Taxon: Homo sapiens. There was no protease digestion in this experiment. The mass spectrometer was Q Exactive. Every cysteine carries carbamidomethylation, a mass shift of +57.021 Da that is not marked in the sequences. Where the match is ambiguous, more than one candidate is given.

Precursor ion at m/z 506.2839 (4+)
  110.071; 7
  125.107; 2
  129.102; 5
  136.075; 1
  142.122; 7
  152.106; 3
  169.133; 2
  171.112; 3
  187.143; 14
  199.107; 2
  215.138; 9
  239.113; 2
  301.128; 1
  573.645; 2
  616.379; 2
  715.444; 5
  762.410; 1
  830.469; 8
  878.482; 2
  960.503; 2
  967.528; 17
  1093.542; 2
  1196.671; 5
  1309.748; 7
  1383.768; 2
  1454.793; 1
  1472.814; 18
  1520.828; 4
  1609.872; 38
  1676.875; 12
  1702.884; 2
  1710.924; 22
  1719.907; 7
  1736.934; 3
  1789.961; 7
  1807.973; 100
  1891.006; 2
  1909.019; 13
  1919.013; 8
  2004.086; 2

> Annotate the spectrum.
616.379 y5 | 715.444 y6 +V | 830.469 y7 +D | 967.528 y8 +H | 1196.671 y10 +TK | 1309.748 y11 +L | 1472.814 y12 +Y | 1609.872 y13 +H | 1710.924 y14 +T | 1807.973 y15 +P | 1909.019 y16 +T | 215.138 b2 +LT | 1454.793 y12-H2O | 1789.961 y15-H2O | 1891.006 y16-H2O | 187.143 a2 | 171.112 internal-TP-CO | 199.107 internal-TP | 239.113 internal-TH | 301.128 internal-HY | 110.071 imm H | 136.075 imm Y

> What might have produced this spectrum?
LTPTHYLTKHDVERLKA
Probability correct: 99%
Close rivals: n/a

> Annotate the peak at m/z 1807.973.
Ion: y15. m/z: 1807.973. Corresponds to the last 15 residues (PTHYLTKHDVERLKA), charge 1+.

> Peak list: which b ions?
b2.

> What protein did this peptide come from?
Dolichyl-diphosphooligosaccharide--protein glycosyltransferase subunit 2 (RPN2, P04844), residues 23 to 39.

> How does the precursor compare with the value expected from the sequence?
Theoretical m/z 506.2837; mass error +0.3 ppm.